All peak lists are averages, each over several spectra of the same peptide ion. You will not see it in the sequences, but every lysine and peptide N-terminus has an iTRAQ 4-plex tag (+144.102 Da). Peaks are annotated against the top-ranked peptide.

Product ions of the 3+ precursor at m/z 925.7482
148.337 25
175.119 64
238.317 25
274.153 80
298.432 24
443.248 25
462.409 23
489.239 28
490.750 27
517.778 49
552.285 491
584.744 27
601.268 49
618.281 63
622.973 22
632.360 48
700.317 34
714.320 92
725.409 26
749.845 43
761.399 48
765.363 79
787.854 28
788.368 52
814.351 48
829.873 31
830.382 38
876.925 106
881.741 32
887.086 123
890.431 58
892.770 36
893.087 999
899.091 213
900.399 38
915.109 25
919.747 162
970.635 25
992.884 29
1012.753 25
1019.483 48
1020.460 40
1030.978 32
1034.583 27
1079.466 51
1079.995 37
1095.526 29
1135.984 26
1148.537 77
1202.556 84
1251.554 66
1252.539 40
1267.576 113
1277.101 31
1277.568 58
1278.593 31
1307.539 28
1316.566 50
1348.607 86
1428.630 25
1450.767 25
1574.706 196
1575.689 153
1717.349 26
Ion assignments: {"175.119": "y1", "274.153": "b1", "489.239": "b3", "517.778": "b7 2+", "552.285": "b8-H3PO4 2+", "601.268": "b8 2+", "618.281": "b4", "632.360": "y5", "714.320": "b10 2+", "749.845": "b11 2+", "761.399": "y6", "765.363": "b5", "787.854": "y13 2+", "788.368": "y13 2+ isotope", "814.351": "b12 2+", "829.873": "b13-H3PO4 2+", "830.382": "b13-H3PO4 2+ isotope", "890.431": "y7", "893.087": "p-H3PO4 3+", "900.399": "y15-H3PO4 2+", "919.747": "p-H2O 3+", "1019.483": "y8", "1079.466": "y17 2+", "1148.537": "y9", "1202.556": "b19-H3PO4 2+", "1251.554": "b19 2+", "1277.568": "y10", "1278.593": "y10 isotope", "1348.607": "y11", "1574.706": "y13", "1575.689": "y13 isotope"}
Peptide call: ESQEFLRS[Phospho]PEAEEEEEQVMVR
Match confidence: 0.99
Modifications: phosphorylation on S8 | Molecular formula: C110[13C]3H180N30[15N]O46PS | Source protein: Nestin (Nes, Q6P5H2) | Residues whose order the peaks leave open: S2-Q3, L6-R7, P9-E10, Q17-M19

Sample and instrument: Sample source (organism): Mus musculus. Fragmentation | HCD.